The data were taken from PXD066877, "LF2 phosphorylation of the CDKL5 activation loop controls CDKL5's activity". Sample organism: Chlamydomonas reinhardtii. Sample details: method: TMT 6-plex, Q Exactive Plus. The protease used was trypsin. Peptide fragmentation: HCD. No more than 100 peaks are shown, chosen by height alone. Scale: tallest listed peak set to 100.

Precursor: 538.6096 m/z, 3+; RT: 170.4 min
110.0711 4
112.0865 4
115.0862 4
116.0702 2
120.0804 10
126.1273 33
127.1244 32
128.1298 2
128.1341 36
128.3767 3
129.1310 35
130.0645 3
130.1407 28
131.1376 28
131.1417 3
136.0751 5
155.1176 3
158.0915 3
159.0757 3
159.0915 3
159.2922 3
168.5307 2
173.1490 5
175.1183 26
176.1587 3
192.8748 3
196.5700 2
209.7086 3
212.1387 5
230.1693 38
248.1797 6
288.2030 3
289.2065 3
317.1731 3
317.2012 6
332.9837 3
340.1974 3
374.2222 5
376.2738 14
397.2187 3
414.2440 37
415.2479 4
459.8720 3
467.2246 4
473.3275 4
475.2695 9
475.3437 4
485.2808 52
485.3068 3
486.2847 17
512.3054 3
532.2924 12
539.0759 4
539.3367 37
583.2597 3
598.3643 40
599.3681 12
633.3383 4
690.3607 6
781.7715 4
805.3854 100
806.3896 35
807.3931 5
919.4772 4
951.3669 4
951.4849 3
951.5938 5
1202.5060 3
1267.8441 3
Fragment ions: [(175.1183, "y1 +R"), (288.2030, "y2 +L"), (583.2597, "y5 +AGS(+79.97)"), (317.2012, "b1 +(+229.16)-S"), (374.2222, "b2 +G"), (475.2695, "b3 +T"), (532.2924, "b4 +G"), (633.3383, "b5 +T"), (690.3607, "b6 +G"), (805.3854, "b7 +D"), (158.0915, "y1-NH3"), (414.2440, "y4-H3PO4"), (485.2808, "y5-H3PO4"), (598.3643, "y6-H3PO4"), (159.0757, "internal GT"), (112.0865, "imm. R-NH3"), (230.1693, "tag ion"), (126.1273, "reporter"), (127.1244, "reporter"), (128.1298, "reporter"), (128.1341, "reporter"), (129.1310, "reporter"), (130.1407, "reporter"), (131.1376, "reporter"), (131.1417, "reporter"), (415.2479, "y4-H3PO4 M+1"), (486.2847, "y5-H3PO4 M+1"), (599.3681, "y6-H3PO4 M+1"), (806.3896, "b7 M+1"), (807.3931, "b7 M+2")]
Potential peptides:
1) (+229.16)-SGTGTGDILAGS(+79.97)LR [high, 99%]
Calculated mass: 1612.8025 Da
Matched intensity: 77%
Cleavages seen: 10 of 13
From protein: Uncharacterized protein (CHLRE_14g630200v5, A0A2K3CYM6)
Location: 478-491
Species: Chlamydomonas reinhardtii
Neutral mass: 1612.807 Da
Residues whose order the peaks leave open: A10-S12